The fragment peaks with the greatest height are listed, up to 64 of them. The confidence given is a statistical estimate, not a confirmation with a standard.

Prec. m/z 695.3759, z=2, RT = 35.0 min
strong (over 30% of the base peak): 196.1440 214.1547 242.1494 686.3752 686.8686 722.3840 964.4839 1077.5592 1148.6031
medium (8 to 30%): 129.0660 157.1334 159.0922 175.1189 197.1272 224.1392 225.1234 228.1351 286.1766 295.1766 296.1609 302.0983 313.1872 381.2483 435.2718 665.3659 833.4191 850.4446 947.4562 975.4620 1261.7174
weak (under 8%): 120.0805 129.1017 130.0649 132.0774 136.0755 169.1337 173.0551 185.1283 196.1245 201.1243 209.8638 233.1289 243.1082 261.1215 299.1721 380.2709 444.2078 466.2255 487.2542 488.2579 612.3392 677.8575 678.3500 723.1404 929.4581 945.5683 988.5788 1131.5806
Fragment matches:
m/z 964.4839: y8
m/z 1148.6031: y10
m/z 214.1547: a2
m/z 722.3840: y6
m/z 1077.5592: y9
m/z 686.3752: precursor-H2O 2+
m/z 686.8686: precursor-NH3 2+
m/z 242.1494: b2
m/z 850.4446: y7
m/z 313.1872: b3
m/z 175.1189: y1
m/z 224.1392: b2-H2O
m/z 295.1766: b3-H2O
m/z 947.4562: y8-NH3
m/z 296.1609: b3-NH3
m/z 228.1351: int IN
m/z 435.2718: y3
m/z 157.1334: int IA-CO
m/z 833.4191: y7-NH3
m/z 665.3659: y5
m/z 225.1234: b2-NH3
m/z 1131.5806: y10-NH3
m/z 120.0805: imm. F
m/z 243.1082: int NQ
m/z 299.1721: int AIN
m/z 185.1283: int IA
Best candidate: QIAINQGTEFIR (99%)
Modifications: none
Molecular formula: C61H100N18O19
Calculated monoisotopic mass: 1388.7412 Da
Share of listed intensity explained: 71%
Backbone bonds with an ion: 8 of 11
Precursor neutral mass: 1388.737 Da

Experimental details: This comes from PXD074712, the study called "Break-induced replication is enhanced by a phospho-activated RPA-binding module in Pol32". Organisms in this study: Escherichia coli and Saccharomyces cerevisiae. Experimental condition: material: recombinant Trx-Pol32 RBM (aa 248-264) fusion protein expressed in E. coli; treatment: in vitro kinase reaction with TAP-tagged Rim11. The digest was prepared with trypsin. MS/MS on Orbitrap Exploris 480, fragmentation by HCD.